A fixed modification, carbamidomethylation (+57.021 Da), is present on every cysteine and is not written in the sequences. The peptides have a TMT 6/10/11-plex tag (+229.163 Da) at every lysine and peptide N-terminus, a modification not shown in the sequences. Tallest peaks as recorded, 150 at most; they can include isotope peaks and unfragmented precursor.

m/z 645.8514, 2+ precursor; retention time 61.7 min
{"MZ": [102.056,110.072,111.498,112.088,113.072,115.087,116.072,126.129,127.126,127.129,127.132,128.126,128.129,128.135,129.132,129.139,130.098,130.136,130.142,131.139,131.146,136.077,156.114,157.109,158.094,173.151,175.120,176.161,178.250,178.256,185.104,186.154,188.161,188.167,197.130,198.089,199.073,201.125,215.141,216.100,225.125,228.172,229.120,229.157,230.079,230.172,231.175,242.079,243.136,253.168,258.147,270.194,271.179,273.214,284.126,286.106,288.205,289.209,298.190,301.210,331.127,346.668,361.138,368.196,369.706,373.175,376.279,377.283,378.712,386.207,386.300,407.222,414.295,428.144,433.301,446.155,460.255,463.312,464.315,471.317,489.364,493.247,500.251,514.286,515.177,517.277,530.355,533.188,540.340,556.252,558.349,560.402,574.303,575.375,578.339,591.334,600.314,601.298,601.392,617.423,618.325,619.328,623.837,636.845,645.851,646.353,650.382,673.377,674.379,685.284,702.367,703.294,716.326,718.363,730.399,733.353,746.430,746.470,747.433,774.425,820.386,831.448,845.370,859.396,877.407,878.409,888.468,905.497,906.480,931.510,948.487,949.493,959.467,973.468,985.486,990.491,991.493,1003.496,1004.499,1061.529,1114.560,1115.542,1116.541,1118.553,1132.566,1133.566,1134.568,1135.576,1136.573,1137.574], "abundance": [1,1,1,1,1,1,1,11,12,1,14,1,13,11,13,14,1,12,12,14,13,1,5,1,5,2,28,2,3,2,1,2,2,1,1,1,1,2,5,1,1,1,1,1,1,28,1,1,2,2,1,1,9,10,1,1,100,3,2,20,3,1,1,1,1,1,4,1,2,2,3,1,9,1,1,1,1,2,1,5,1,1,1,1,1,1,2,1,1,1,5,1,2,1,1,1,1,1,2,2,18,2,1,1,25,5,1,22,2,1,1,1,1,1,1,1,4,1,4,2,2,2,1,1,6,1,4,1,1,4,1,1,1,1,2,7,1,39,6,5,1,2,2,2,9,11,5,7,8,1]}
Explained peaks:
ion	m/z
y1 +R	175.120
y2 +I	288.205
y4 +GD	460.255
y5 +G	517.277
y6 +T	618.325
y7 +D	733.353
y8 +S	820.386
y9 +G	877.407
y10 +L	990.491
b1 +A	301.210
b2 +L	414.295
b3 +G	471.317
b4 +S	558.349
b5 +D	673.377
b6 +T	774.425
b7 +G	831.448
b8 +G	888.468
b9 +D	1003.496
y1-H2O	157.109
y1-NH3	158.094
y2-H2O	270.194
y2-NH3	271.179
y3-NH3	386.207
y5-NH3	500.251
y6-H2O	600.314
y6-NH3	601.298
y7-NH3	716.326
y9-H2O	859.396
y10-NH3	973.468
b4-H2O	540.340
b9-H2O	985.486
a1	273.214
a2	386.300
a4	530.355
a6	746.430
precursor-H2O++	636.845
precursor++	645.851
internal-TGG-H2O	198.089
internal-DI-CO	201.125
internal-TGG	216.100
internal-DI	229.120
internal-GGD	230.079
internal-LGS	258.147
internal-DTGG	331.127
internal-GSDT	361.138
internal-LGSD	373.175
imm R-NH3	112.088
whole tag	230.172
reporter	126.129
reporter	127.126
reporter	127.129
reporter	127.132
reporter	128.126
reporter	128.129
reporter	128.135
reporter	129.132
reporter	129.139
reporter	130.136
reporter	130.142
reporter	131.139
reporter	131.146
whole tag 13C	231.175
y2 13C	289.209
y6 13C	619.328
precursor++ 13C	646.353
b5 13C	674.379
y9 13C	878.409
y10 13C	991.493
b9 13C	1004.499
Matches: {"ALGSDTGGDIR": "firm"}
Modifications: only the fixed ones; Molecular formula: C50[13C]4H92N15[15N]O20; Theoretical neutral mass: 1289.6778 Da; Precursor error: +8.1 ppm; Explained intensity: 79%; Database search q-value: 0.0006; Taxon: Desulfitobacterium hafniense; Neutral mass: 1289.688 Da; Residues the ladder does not order: none

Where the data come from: Derived from Desulfitobacterium hafniense DCB-2. Recorded for this sample: strain: DCB-2; material: cells; extract: OFF-Gel peptide fraction; fraction: 01. The protease used was trypsin. Precursors were fragmented using HCD; instrument: Orbitrap Fusion Lumos.